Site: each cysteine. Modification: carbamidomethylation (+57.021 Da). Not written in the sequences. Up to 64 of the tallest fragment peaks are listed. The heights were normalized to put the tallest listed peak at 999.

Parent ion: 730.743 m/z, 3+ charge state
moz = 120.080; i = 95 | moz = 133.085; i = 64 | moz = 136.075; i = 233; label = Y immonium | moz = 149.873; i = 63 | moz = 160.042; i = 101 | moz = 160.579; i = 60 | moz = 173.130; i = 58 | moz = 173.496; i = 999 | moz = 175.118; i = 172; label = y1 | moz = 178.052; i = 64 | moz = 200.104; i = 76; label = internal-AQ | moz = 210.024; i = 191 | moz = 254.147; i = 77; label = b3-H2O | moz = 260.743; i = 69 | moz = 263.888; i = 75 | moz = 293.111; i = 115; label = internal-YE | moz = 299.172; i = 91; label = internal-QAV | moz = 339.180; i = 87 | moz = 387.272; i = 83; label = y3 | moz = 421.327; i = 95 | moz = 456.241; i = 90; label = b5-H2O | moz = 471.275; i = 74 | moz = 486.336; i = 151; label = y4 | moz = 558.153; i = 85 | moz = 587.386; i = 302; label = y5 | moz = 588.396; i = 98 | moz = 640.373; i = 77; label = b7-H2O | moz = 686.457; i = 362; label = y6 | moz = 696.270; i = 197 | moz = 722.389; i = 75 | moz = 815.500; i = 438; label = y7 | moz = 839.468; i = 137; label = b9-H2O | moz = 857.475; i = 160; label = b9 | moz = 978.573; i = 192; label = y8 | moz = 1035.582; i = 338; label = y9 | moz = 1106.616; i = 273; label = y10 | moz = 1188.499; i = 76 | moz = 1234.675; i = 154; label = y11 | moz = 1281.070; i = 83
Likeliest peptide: TGLTTLAQAVQAGYEVTVLVR
Confidence: 0.99
Chemical formula: C97H164N26O31
Calculated mass: 2189.2056 Da
Explained intensity: 57%
Taxon: Mus musculus
Precursor neutral mass: 2189.207 Da
Order not fixed by the main ion series: T1-A9, L19-V20

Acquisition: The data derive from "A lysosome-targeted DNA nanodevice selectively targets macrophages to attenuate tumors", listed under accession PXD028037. The analysed material came from Mus musculus. The protease used was trypsin. Fragmentation: HCD; instrument: Orbitrap Fusion Lumos.